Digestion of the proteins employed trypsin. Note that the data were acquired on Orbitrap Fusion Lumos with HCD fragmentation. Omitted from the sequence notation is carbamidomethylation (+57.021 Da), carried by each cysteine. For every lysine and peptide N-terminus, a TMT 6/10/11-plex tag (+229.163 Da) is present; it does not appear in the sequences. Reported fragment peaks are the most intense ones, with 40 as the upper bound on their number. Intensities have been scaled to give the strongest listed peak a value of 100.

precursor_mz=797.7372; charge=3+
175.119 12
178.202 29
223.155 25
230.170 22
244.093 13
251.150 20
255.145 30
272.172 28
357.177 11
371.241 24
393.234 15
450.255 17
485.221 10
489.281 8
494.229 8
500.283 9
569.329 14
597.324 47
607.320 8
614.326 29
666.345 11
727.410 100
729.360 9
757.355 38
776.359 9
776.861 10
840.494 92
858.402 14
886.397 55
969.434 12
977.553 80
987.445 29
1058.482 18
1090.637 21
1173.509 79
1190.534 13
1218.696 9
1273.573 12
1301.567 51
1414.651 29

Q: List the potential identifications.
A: YGFCETADQLHILNEVPR, 99%

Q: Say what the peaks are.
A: 175.119 is y1 +R, 272.172 is y2 +P, 371.241 is y3 +V, 500.283 is y4 +E, 614.326 is y5 +N, 727.410 is y6 +L, 840.494 is y7 +I, 977.553 is y8 +H, 489.281 is y8++, 1090.637 is y9 +L, 1218.696 is y10 +Q, 393.234 is b1 +Y, 450.255 is b2 +G, 597.324 is b3 +F, 757.355 is b4 +C, 886.397 is b5 +E, 987.445 is b6 +T, 1058.482 is b7 +A, 1173.509 is b8 +D, 1301.567 is b9 +Q, 1414.651 is b10 +L, 776.359 is b11++ +H, 255.145 is y2-NH3, 969.434 is b6-H2O, 569.329 is a3, 729.360 is a4, 858.402 is a5, 1273.573 is a9, 223.155 is LH-CO internal, 244.093 is DQ internal, 251.150 is LH internal, 357.177 is DQL internal, 230.170 is cleaved tag, 776.861 is b11++ isotope

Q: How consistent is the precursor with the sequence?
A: m/z (calc) = 797.7370; error = +0.3 ppm.

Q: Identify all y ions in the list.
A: y1, y2, y3, y4, y5, y6, y7, y8, y9 and y10.